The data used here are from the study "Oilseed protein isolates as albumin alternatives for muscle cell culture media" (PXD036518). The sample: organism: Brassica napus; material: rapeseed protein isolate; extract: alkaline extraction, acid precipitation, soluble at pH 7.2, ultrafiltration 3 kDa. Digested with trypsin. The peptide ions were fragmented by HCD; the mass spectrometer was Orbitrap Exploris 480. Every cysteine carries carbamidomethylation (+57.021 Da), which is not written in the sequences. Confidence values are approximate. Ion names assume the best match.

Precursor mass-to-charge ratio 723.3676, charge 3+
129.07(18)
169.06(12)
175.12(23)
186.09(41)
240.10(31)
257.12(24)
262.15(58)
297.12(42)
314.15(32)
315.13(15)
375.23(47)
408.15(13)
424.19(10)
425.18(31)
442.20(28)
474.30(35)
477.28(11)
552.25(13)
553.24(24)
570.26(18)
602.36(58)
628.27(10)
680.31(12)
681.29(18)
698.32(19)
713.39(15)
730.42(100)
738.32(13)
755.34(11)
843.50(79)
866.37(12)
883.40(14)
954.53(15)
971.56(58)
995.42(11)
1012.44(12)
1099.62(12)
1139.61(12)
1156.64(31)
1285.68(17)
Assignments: 730.42 y6 | 843.50 y7 | 971.56 y8 | 262.15 y2 | 602.36 y5 | 375.23 y3 | 297.12 b3-NH3 | 186.09 internal QG | 474.30 y4 | 314.15 b3 | 425.18 b4-NH3 | 240.10 b2-NH3 | 1156.64 y10 | 442.20 b4 | 257.12 b2 | 553.24 b5-NH3 | 175.12 y1 | 698.32 b6 | 570.26 b5 | 681.29 b6-NH3 | 1285.68 y11 | 713.39 y6-NH3 | 954.53 y8-NH3 | 315.13 internal GQQ(+0.98) | 883.40 b8 | 738.32 b7-NH3 | 552.25 b5-H2O | 1139.61 y10-NH3 | 1099.62 y9 | 866.37 b8-NH3 | 1012.44 b9 | 680.31 b6-H2O | 995.42 b9-NH3 | 755.34 b7 | 477.28 y8-H2O++ | 424.19 b4-H2O
Matches:
#1 QQGQQQGQQ(+0.98)GQQLQQVISR (90%)
#2 QQGQQQGQQGQQLQQVISR via the M+1 peak (5%)
A deamidated peptide is hard to tell from a heavier isotope of the unmodified one.
Mods: deamidation on Q9
Chemical formula: C87H146N32O33
Backbone bonds with an ion: 17 of 18
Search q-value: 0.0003
Neutral mass: 2167.081 Da
Order not fixed by the main ion series: none